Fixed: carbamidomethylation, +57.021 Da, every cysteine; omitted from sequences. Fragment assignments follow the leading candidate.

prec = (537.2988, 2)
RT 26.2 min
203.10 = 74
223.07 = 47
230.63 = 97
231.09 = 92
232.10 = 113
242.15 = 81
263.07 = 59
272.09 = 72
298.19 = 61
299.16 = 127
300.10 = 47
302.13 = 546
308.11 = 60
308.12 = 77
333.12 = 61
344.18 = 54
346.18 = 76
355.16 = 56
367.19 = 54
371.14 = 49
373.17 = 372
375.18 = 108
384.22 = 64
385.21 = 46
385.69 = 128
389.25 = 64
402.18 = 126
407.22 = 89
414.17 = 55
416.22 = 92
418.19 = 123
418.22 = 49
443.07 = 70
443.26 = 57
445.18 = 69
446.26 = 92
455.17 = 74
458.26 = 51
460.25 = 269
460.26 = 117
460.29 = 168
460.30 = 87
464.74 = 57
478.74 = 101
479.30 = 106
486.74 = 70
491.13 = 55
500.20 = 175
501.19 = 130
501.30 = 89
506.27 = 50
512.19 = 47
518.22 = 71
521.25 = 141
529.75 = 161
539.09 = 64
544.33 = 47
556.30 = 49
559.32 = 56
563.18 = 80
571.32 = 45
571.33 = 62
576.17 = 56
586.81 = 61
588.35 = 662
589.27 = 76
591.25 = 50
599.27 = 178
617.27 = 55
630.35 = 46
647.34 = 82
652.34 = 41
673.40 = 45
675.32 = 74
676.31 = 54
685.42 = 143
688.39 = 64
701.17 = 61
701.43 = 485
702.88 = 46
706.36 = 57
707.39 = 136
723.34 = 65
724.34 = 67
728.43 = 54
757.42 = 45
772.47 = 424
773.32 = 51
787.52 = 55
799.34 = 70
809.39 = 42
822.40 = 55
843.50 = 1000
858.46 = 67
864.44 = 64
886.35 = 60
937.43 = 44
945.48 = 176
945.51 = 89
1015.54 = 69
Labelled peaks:
389.25: y3 +TLR
460.29: y4 +A
588.35: y5 +Q
701.43: y6 +I
772.47: y7 +A
843.50: y8 +A
231.09: b2 +TE
302.13: b3 +A
373.17: b4 +A
443.26: y4-NH3
571.32: y5-NH3
355.16: b4-H2O
203.10: a2
385.21: internal EAAI
Leading candidate: TEAAIQATLR (confident, 99%)
Share of listed intensity explained: 38% | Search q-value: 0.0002 | Source protein: Fe-S cluster assembly ABC-type transport system, permease and ATPase components (CCNA_01374, A0A0H3C7S0) | Residues: 572-581 | Protein's organism: Caulobacter vibrioides | Order not fixed by the main ion series: T1-E2, T8-R10

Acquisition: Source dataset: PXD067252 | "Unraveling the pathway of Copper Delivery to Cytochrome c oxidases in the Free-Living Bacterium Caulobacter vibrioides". The sample derives from Caulobacter vibrioides NA1000. Sample details: strain: NA1000; material: whole cells. The protease here was trypsin. The spectra were recorded on timsTOF Pro.